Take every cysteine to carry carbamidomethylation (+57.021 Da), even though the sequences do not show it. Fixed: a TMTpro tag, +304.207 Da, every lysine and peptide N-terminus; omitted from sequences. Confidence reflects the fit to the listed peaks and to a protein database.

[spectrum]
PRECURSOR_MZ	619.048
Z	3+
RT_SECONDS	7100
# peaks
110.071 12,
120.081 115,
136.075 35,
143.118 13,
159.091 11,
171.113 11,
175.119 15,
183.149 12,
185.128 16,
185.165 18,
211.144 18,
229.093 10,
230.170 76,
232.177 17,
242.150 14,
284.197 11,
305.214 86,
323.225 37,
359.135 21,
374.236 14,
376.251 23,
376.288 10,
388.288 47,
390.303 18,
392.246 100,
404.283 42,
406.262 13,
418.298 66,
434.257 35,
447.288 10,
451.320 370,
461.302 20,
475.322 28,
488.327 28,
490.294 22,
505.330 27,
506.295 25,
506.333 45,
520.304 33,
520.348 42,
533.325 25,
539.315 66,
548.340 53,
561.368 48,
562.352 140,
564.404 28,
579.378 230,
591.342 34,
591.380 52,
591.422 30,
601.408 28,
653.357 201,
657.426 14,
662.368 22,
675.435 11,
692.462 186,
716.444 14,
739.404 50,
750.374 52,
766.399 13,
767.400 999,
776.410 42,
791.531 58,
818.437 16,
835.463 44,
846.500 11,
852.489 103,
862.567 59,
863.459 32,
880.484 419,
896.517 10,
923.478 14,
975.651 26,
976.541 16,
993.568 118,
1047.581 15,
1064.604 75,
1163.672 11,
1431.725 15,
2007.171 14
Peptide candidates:
#1 SFNNILAVLQK	near certain
Modified residues: only the fixed ones
Molecular formula: C73[13C]14H145N17[15N]4O22
Calculated monoisotopic mass: 1854.1224 Da
Share of listed intensity explained: 74%
Bonds covered: 10 of 10
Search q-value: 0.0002
Species: Mus musculus
Measured neutral mass: 1854.122 Da
Residues the ladder does not order: none
Ions assigned: {"120.081": "imm F", "143.118": "internal AV-CO", "171.113": "internal AV", "185.128": "internal LA", "229.093": "internal NN", "242.150": "internal LQ", "284.197": "internal LAV", "305.214": "intact tag", "392.246": "b1", "451.320": "y1", "488.327": "y6(2+)", "539.315": "b2", "561.368": "y2-H2O", "562.352": "y2-NH3", "579.378": "y2", "653.357": "b3", "675.435": "y3-NH3", "692.462": "y3", "739.404": "a4", "750.374": "b4-NH3", "767.400": "b4", "791.531": "y4", "852.489": "a5", "862.567": "y5", "863.459": "b5-NH3", "880.484": "b5", "975.651": "y6", "976.541": "b6-NH3", "993.568": "b6", "1047.581": "b7-NH3", "1064.604": "b7", "1163.672": "b8"}

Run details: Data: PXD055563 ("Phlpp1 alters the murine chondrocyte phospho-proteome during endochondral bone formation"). Sample source (organism): Mus musculus. Experimental condition: material: chondrocytes; extract: total protein (unenriched); fraction: 03. Protease for the digest: trypsin. Instrument | Orbitrap Fusion Lumos.